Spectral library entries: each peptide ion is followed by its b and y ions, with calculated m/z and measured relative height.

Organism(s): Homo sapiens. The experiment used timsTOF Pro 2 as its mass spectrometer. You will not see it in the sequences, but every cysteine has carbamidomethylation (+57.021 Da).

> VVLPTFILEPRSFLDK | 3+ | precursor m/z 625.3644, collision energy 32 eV
199.144(36) <b2>, 262.140(69) <y2>, 312.228(42) <b3>, 375.224(33) <y3>, 431.743(76) <y7++>
522.292(73) <y4>, 609.348(36) <y10++>, 682.882(58) <y11++>, 733.406(93) <y12++>, 750.435(34) <b13++>
765.425(58) <y6>, 781.932(88) <y13++>, 838.475(100) <y14++>, 862.478(44) <y7>, 864.490(46) <b15++>
888.009(63) <y15++>, 991.521(39) <y8>, 1104.605(33) <y9>, 1217.689(49) <y10>, 1364.757(23) <y11>
1465.805(24) <y12>

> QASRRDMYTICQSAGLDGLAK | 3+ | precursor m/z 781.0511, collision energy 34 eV
388.255(72) <y4>, 555.261(31) <b9++>, 691.819(100) <b11++>, 714.364(91) <b6>, 799.364(100) <b13++>
977.449(92) <b17++>, 1005.960(79) <b18++>, 1098.020(65) <b20++>, 1119.546(36) <y11>

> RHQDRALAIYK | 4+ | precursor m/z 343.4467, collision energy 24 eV
269.130(60) <b4++>, 294.167(60) <b2>, 310.176(56) <y2>, 347.181(100) <b5++>, 382.699(36) <b6++>
422.226(47) <b3>, 439.241(82) <b7++>, 474.760(60) <b8++>, 531.302(70) <b9++>, 537.253(52) <b4>
539.306(61) <y9++>, 764.391(28) <b6>, 949.547(36) <y8>

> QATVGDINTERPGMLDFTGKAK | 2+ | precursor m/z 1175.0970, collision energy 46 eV
572.267(8) <b6>, 651.382(100) <y6>, 879.493(55) <y8>, 1320.709(39) <y12>, 1698.812(31) <b16>

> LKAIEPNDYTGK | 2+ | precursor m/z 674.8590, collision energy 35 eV
242.186(23) <b2>, 305.182(20) <y3>, 313.223(22) <b3>, 468.245(28) <y4>, 555.350(13) <b5>
583.272(23) <y5>, 652.403(44) <b6>, 697.315(11) <y6>, 794.368(100) <y7>, 881.473(18) <b8>
923.411(19) <y8>, 1036.495(14) <y9>, 1107.532(18) <y10>, 1202.605(24) <b11>

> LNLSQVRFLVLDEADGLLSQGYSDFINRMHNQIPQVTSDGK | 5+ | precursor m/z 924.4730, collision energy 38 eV
204.134(57) <y2>, 228.134(65) <b2>, 416.214(63) <y8++>, 479.777(63) <b8++>, 536.319(36) <b9++>
556.309(53) <b5>, 585.853(80) <b10++>, 642.395(62) <b11++>, 655.377(49) <b6>, 734.368(30) <y7>
764.430(61) <b13++>, 799.949(43) <b14++>, 831.421(28) <y8>, 958.547(23) <b8>, 993.005(100) <y17++>
999.057(20) <b18++>, 1042.573(44) <b19++>, 1071.631(23) <b9>, 1072.563(14) <y10>, 1106.602(33) <b20++>
1170.699(29) <b10>, 1175.566(72) <y20++>, 1186.606(46) <y11>, 1311.622(71) <y23++>

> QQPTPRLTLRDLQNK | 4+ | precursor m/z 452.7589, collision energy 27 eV
387.217(48) <y6++>, 443.759(58) <y7++>, 502.298(20) <y4>, 518.301(100) <b9++>, 550.825(37) <y9++>
617.325(35) <y5>, 708.379(19) <b6>, 727.926(39) <y12++>, 774.436(30) <b13++>, 886.510(34) <y7>
922.510(21) <b8>, 987.558(21) <y8>

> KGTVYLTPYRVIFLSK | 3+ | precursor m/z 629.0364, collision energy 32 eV
234.145(83) <y2>, 494.297(45) <y4>, 607.381(44) <y5>, 612.361(81) <y10++>, 668.903(56) <y11++>
696.406(92) <b12++>, 706.450(56) <y6>, 750.435(57) <y12++>, 763.435(62) <b7>, 769.940(86) <b13++>
826.482(100) <b14++>, 869.998(28) <b15++>, 879.003(75) <y15++>, 1223.715(49) <y10>

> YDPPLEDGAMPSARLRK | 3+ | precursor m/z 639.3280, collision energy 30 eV
279.098(19) <b2>, 376.150(12) <b3>, 414.264(17) <y7++>, 473.203(16) <b4>, 479.784(16) <y8++>
515.303(14) <y9++>, 543.814(27) <y10++>, 586.287(17) <b5>, 601.327(18) <y11++>, 665.848(14) <y12++>
715.330(12) <b6>, 722.390(15) <y13++>, 770.917(80) <y14++>, 819.443(100) <y15++>, 830.357(1) <b7>
876.957(26) <y16++>, 1086.620(7) <y10>

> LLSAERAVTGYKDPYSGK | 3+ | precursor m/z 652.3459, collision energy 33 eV
227.175(34) <b2>, 291.166(45) <y3>, 371.216(28) <b7++>, 385.245(6) <b4>, 397.706(34) <y7++>
420.751(23) <b8++>, 454.230(33) <y4>, 479.237(39) <y8++>, 499.785(24) <b10++>, 507.748(24) <y9++>
551.282(53) <y5>, 558.272(39) <y10++>, 607.806(34) <y11++>, 643.325(30) <y12++>, 666.309(30) <y6>
702.878(37) <b13++>, 721.375(25) <y13++>, 741.425(20) <b7>, 751.404(29) <b14++>, 785.897(28) <y14++>
794.404(19) <y7>, 821.415(22) <y15++>, 832.936(19) <b15++>, 840.494(10) <b8>, 864.931(100) <y16++>
876.452(20) <b16++>, 904.963(25) <b17++>, 921.473(55) <y17++>, 941.541(25) <b9>, 957.468(18) <y8>
998.563(17) <b10>, 1014.489(23) <y9>, 1115.537(25) <y10>, 1161.626(21) <b11>, 1404.748(18) <b13>

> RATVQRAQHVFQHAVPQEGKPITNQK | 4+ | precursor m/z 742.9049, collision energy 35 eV
490.262(69) <y4>, 574.326(15) <b10++>, 603.346(91) <y5>, 620.338(64) <y11++>, 647.860(51) <b11++>
669.872(30) <y12++>, 700.399(100) <y6>, 711.889(67) <b12++>, 712.421(50) <b6>, 780.419(85) <b13++>
783.458(74) <b7>, 815.937(64) <b14++>, 865.471(60) <b15++>, 885.515(56) <y8>, 978.027(62) <b17++>
1014.558(21) <y9>, 1239.669(49) <y11>, 1338.738(33) <y12>

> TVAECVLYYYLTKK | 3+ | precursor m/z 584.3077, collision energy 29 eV
489.768(50) <y7++>, 561.234(27) <b5>, 652.403(30) <y5>, 675.860(52) <y10++>, 740.381(37) <y11++>
773.386(20) <b7>, 775.900(100) <y12++>, 815.466(40) <y6>, 978.529(30) <y7>, 1091.614(18) <y8>
1099.513(17) <b9>, 1190.682(27) <y9>